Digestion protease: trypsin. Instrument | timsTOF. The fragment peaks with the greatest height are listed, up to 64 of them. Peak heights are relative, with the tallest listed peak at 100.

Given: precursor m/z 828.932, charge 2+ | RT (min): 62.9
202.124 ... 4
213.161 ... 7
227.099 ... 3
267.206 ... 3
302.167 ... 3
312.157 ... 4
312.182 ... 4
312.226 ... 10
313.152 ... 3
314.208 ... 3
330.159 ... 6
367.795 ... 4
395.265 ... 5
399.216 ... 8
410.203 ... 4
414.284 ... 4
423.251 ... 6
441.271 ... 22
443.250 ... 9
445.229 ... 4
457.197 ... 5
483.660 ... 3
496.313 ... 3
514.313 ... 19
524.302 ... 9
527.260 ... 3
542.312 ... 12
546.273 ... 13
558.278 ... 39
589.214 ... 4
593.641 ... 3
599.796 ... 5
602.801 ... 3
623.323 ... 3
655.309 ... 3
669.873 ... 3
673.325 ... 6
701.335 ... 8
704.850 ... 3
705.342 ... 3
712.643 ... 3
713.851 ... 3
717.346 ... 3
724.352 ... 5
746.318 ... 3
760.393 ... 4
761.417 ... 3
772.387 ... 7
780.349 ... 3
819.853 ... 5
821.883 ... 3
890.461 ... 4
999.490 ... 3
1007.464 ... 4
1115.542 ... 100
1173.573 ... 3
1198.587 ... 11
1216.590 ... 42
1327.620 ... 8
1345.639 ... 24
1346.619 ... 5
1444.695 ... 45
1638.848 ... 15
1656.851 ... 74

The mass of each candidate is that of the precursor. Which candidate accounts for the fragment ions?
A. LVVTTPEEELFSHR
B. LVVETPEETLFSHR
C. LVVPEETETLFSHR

B, which is LVVETPEETLFSHR. Matched b and y ions per candidate: 9 for A, 15 for B and 10 for C.

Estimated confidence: very strong, 99%
Marked peaks: b2 (213.16), y2 (312.18), b3 (312.23), y3 (399.22), b4 (441.27), y7(2+) (445.23), b5-18 (524.30), b5 (542.31), y4 (546.27), y9(2+) (558.28), y10-18(2+) (599.80), y11(2+) (673.33), y12-18(2+) (713.85), PEETLF internal (717.35), y13(2+) (772.39), y9 (1115.54), y10-18 (1198.59), y10 (1216.59), y11-18 (1327.62), y11 (1345.64), y12 (1444.70), precursor (1656.85)